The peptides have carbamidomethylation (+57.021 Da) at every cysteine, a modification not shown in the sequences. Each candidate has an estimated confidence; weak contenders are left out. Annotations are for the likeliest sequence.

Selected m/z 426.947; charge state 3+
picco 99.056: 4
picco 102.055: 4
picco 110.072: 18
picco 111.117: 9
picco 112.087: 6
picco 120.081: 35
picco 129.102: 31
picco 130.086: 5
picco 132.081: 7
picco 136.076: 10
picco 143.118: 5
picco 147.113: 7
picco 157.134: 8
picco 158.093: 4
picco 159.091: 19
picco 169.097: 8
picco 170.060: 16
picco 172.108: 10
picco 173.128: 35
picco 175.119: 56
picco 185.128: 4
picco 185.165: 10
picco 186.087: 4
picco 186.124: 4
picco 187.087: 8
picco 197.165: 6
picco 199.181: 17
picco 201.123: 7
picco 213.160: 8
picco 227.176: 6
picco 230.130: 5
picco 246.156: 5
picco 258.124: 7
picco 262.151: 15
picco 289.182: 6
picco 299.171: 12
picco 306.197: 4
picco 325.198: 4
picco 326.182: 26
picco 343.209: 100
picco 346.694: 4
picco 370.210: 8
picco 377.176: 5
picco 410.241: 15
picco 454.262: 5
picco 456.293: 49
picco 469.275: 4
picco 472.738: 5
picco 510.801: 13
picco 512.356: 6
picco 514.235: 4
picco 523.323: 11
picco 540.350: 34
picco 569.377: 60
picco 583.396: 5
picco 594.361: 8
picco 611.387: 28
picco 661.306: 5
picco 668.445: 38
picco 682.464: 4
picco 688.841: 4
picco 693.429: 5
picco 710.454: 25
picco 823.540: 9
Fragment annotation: 112.087 Imm-R-NH3, 157.134 internal-IA-CO, 158.093 y(1)-NH3, 169.097 internal-PA, 172.108 y(3)^2, 175.119 y(1), 185.128 internal-IA, 185.165 internal-VI-CO, 186.087 internal-AN, 199.181 internal-II-CO, 213.160 internal-VI, 227.176 internal-II, 246.156 y(2), 299.171 internal-IAN, 306.197 b(6)^2, 325.198 y(3)-H2O, 326.182 y(3)-NH3, 343.209 y(3), 370.210 internal-ANLA, 410.241 b(4)-NH3, 456.293 y(4), 512.356 a(5), 523.323 b(5)-NH3, 540.350 b(5), 569.377 y(5), 583.396 a(6), 594.361 b(6)-NH3, 611.387 b(6), 668.445 y(6), 682.464 a(7), 693.429 b(7)-NH3, 710.454 b(7), 823.540 b(8)
Interpretation: KIANLAVIIPAR 99%
Formula: C59H107N17O14
Calculated monoisotopic mass: 1277.8183 Da
Intensity explained: 66%
Order not shown by the fragments: K1-L5

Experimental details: The sample analysed here came from Moorella thermoacetica ATCC 39073. The study asks how sporulation temperature affects the structure and protein composition of Moorella thermoacetica spores. Spores were produced at the optimal (55 °C) or low-limit (45 °C) temperature, and total spore protein extracts were compared by label-free shotgun proteomics on three biological replicates per temperature. Protease for the digest: trypsin. Acquired on Exactive Plus with HCD.